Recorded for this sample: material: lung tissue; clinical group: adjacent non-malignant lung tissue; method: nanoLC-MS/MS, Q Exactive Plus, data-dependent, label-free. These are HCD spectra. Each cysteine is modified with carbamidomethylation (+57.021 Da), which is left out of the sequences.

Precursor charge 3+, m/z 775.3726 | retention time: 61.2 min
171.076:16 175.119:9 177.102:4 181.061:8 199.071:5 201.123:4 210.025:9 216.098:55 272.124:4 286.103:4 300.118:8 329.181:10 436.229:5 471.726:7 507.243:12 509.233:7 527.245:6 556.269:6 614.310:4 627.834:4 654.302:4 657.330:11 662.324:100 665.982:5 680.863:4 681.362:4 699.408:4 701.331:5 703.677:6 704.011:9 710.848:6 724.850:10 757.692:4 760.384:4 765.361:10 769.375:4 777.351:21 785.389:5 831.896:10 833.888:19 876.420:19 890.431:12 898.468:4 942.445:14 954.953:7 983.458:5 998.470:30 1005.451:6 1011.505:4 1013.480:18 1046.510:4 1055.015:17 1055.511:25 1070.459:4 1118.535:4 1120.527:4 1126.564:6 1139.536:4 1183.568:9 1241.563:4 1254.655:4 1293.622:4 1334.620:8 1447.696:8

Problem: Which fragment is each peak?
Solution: 175.119 y1 +R | 436.229 y3 +NF | 662.324 y5 +PE | 777.351 y6 +D | 876.420 y7 +V | 1013.480 y8 +H | 507.243 y8(2+) | 1126.564 y9 +L | 1254.655 y10 +K | 627.834 y10(2+) | 765.361 y12(2+) +CD | 833.888 y13(2+) +H | 890.431 y14(2+) +L | 954.953 y15(2+) +E | 998.470 y16(2+) +S | 665.982 y16(3+) | 1055.015 y17(2+) +L | 703.677 y17(3+) | 216.098 b2 +[Carbamyl]-AT | 329.181 b3 +L | 1070.459 b9 | 724.850 b12(2+) +KLH | 831.896 b14(2+) +VD | 527.245 b5-H2O | 1293.622 b11-H2O | 769.375 precursor-H2O(3+) | 201.123 LS internal | 704.011 y17(3+) isotope | 1055.511 y17(2+) isotope

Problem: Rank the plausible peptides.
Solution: [Carbamyl]-ATLSELHCDKLHVDPENFR
Estimated confidence: 99%